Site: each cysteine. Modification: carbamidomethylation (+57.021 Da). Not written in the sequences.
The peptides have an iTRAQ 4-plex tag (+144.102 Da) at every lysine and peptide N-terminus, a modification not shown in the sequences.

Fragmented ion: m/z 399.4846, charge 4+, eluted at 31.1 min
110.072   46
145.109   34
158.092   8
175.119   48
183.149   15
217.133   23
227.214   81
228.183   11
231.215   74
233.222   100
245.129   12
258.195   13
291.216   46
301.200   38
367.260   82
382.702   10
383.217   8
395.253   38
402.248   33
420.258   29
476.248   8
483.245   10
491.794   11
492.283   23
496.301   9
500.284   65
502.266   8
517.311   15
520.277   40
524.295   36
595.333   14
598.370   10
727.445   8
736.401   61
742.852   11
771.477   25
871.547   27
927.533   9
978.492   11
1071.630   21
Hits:
1) LHEAEVKPIDR	99%
Mods: only the fixed ones
Molecular formula: C65[13C]6H119N19[15N]2O20
Monoisotopic mass: 1593.9082 Da
Error: +0.7 ppm
Matched intensity: 41%
Bond coverage: 7 of 10
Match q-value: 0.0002
Measured neutral mass: 1593.909 Da
Peak assignments:
175.119 → y1
500.284 → y4
871.547 → y6
1071.630 → y8
258.195 → b1
395.253 → b2
524.295 → b3
595.333 → b4
158.092 → y1-NH3
491.794 → y7-H2O^2+
492.283 → y7-NH3^2+
367.260 → a2
496.301 → a3
598.370 → int. EVKP
110.072 → imm(H)
145.109 → intact tag

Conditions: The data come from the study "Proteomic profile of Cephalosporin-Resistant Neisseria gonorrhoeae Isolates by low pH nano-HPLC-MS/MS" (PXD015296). Taxon: Neisseria gonorrhoeae. Sample conditions: material: cells; medium: GC agar; time: 20 h growth; extract: whole-cell lysate, tryptic peptides; itraq channels: reference strain ATCC 49226 (114) and three cephalosporin-resistant clinical isolates (115, 116, 117). Digest: trypsin. Which instrument? Q Exactive.